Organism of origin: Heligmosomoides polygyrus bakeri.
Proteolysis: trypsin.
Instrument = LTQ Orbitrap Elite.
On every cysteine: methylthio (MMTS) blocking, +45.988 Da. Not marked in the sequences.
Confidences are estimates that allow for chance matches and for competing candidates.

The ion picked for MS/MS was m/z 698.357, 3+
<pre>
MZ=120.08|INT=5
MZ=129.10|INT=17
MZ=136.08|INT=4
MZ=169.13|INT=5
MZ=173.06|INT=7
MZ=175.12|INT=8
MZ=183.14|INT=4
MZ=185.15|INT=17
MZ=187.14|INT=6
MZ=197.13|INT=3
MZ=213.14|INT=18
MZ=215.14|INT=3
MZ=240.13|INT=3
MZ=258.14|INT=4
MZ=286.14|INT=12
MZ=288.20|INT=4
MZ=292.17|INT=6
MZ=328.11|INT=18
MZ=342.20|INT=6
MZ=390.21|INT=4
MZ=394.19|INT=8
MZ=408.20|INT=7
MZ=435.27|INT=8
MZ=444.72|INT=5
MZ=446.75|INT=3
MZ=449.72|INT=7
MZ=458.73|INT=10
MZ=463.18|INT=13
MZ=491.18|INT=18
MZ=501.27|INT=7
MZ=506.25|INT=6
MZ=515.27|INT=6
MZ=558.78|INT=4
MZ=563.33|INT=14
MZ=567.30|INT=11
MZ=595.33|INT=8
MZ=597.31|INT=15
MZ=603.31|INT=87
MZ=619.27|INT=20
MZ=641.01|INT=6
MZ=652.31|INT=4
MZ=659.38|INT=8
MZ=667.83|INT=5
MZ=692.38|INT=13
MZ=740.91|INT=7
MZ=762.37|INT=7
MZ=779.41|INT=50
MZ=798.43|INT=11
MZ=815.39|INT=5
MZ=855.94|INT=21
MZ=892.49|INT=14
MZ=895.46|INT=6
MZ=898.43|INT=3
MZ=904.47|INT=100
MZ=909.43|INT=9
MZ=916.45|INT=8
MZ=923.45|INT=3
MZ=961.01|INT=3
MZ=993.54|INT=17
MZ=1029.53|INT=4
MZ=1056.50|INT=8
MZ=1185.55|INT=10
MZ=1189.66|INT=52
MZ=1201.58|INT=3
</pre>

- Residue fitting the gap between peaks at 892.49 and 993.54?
  The residue matching the gap of 101.05 is threonine (T), residue mass 101.05.

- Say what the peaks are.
  m/z 175.12: y1+ +R
m/z 288.20: y2+ +I
m/z 435.27: y3+ +F
m/z 563.33: y4+ +Q
m/z 692.38: y5+ +E
m/z 779.41: y6+ +S
m/z 390.21: y6++
m/z 892.49: y7+ +I
m/z 446.75: y7++
m/z 993.54: y8+ +T
m/z 1189.66: y10+ +PV
m/z 659.38: y11++ +K
m/z 740.91: y12++ +Y
m/z 798.43: y13++ +D
m/z 855.94: y14++ +D
m/z 904.47: y15++ +P
m/z 603.31: y15+++
m/z 961.01: y16++ +L
m/z 641.01: y16+++
m/z 286.14: b3+ +GDL
m/z 1201.58: b11+
m/z 895.46: y15-H2O++
m/z 169.13: internal PV-CO
m/z 197.13: internal PV
m/z 292.17: internal YK
m/z 328.11: internal PDD
m/z 491.18: internal PDDY
m/z 619.27: internal PDDYK
m/z 120.08: F immonium
m/z 136.08: Y immonium

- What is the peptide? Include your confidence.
  GDLPDDYKPVTISEQFIR
Assignment confidence: 0.99
Likely also present: VLEFFDAAAGETK (2+), giving b3+ 342.20, y8+ 762.37, y9+ 909.43, y10+ 1056.50, y11+ 1185.55